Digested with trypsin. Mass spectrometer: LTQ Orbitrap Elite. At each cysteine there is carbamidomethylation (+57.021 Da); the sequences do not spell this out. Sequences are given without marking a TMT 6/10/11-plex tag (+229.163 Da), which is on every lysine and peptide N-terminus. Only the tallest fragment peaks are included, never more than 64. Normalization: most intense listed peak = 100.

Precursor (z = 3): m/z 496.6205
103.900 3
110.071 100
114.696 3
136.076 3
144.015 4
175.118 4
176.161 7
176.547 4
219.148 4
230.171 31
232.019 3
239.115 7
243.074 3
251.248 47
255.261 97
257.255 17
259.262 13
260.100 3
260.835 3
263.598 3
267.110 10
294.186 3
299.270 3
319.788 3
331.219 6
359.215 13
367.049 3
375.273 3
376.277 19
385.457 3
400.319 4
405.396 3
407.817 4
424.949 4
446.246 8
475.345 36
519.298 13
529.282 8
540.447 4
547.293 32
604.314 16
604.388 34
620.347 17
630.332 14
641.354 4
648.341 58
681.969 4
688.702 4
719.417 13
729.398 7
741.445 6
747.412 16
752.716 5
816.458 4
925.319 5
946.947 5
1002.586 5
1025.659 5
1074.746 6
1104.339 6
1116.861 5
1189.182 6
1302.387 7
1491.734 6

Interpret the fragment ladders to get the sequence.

Charge 3+ and m/z 496.6205 put the neutral mass of the precursor at 1486.840 Da.

y series | from C-terminus | start H2O + H+ (19.018):
y1 376.277: +357.259 = K(+229.16)
y2 475.345: +99.068 = V
y3 604.388: +129.043 = E
y4 741.445: +137.057 = H
Whole peptide (MH+) minus the last y ion: 746.40 = an open gap

b series read N-terminus first; origin at a proton (1.007):
b1 359.215: +358.208 = E with the terminal +229.16
b2 446.246: +87.031 = S
b3 547.293: +101.047 = T
b4 648.341: +101.048 = T
b5 747.412: +99.071 = V

So the match is ESTTVHEVK, and its mass works out to 1486.840 Da.

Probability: 0.99
Fragment ions: y1 376.277, y2 475.345, y3 604.388, y4 741.445, b1 359.215, b2 446.246, b3 547.293, b4 648.341, b5 747.412, y3-NH3^2+ 294.186, b3-H2O 529.282, b4-H2O 630.332, b5-H2O 729.398, a1 331.219, a3 519.298, a4 620.347, a5 719.417, internal HE-CO 239.115, internal HE 267.110, H immonium 110.071, cleaved tag 230.171